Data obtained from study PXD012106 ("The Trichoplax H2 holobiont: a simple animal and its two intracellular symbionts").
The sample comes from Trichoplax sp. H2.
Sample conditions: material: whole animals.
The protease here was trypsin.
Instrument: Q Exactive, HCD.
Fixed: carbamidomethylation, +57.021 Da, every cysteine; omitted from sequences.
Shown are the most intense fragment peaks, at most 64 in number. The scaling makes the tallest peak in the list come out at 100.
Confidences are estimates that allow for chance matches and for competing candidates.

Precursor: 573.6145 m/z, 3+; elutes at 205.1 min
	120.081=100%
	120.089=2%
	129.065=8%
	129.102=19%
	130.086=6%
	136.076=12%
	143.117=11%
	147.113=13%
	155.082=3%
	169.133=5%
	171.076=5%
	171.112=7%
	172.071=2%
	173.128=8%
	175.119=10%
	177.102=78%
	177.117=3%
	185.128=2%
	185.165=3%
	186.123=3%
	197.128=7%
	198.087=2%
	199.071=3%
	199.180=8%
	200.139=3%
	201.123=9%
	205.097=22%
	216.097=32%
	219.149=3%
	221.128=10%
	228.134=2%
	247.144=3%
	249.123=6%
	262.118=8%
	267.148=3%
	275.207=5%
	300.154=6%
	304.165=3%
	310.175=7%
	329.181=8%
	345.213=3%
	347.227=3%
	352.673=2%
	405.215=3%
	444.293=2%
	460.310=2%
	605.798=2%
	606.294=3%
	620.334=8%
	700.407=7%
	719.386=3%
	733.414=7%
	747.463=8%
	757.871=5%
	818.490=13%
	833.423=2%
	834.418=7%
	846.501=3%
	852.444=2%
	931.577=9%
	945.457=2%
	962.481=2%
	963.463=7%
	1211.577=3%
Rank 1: GFGFVTFEN[+0.9840]DETVKK 98%
Modified residues: deamidation on N9
Elemental formula: C79H115N17O26
Precursor mass error: +1.0 ppm
Intensity explained: 58%
Bond coverage: 8 of 14
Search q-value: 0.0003
From protein: RRM domain-containing protein (TRIADDRAFT_54175, B3RRB5)
Location: 143-157
Neutral mass: 1717.822 Da
Stretches of unproven order: G1-F2, F4-V5, T6-F7, D10-V13
Ions assigned: y1 = 147.113; y2 = 275.207; y6 = 719.386; y7 = 834.418; y8 = 963.463; y10 = 1211.577; y10²⁺ = 606.294; y13²⁺ = 757.871; b2 = 205.097; b3 = 262.118; y1-H2O = 129.102; y1-NH3 = 130.086; y8-H2O = 945.457; a2 = 177.102; int VT-CO = 173.128; int VT = 201.123; int FV-CO = 219.149; int TF-CO = 221.128; int FV = 247.144; int TF = 249.123; int GFV = 304.165; int GFVT = 405.215; imm(F) = 120.081